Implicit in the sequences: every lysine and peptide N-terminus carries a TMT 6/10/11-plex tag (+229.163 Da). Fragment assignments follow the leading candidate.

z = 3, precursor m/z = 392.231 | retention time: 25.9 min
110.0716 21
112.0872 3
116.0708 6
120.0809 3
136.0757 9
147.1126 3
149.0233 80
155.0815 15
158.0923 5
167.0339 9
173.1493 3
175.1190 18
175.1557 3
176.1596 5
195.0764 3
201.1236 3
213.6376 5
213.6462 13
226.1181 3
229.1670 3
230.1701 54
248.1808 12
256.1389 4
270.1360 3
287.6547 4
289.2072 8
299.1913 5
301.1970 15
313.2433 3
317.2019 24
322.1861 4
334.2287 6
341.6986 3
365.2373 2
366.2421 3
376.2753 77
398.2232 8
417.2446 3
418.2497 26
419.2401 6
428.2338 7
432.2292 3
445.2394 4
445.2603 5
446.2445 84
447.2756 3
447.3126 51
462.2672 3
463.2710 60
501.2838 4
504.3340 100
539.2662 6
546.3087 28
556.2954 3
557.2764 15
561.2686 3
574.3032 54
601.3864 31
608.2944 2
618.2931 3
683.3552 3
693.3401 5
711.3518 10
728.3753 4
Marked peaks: int. PG at 155.0815; int. QP at 226.1181; intact tag at 230.1701; a1 at 289.2072; y4^2+ at 301.1970; b1 at 317.2019; y1 at 376.2753; a2 at 418.2497; b2-H2O at 428.2338; b2 at 446.2445; y2 at 447.3126; y3 at 504.3340; a3 at 546.3087; b3-H2O at 556.2954; b3-NH3 at 557.2764; b3 at 574.3032; y4 at 601.3864; b5-NH3 at 711.3518; b5 at 728.3753
Interpretation: SEQPGAK
Confidence in the match: 99%
Other possibilities: -
Molecular formula: C45[13C]8H89N11[15N]2O16
Theoretical neutral mass: 1173.6759 Da
Share of listed intensity explained: 63%
Measured neutral mass: 1173.671 Da
Order not fixed by the main ion series: none

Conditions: organism=Equus caballus. Proteins were cut into peptides with trypsin. Data acquired on Q Exactive HF.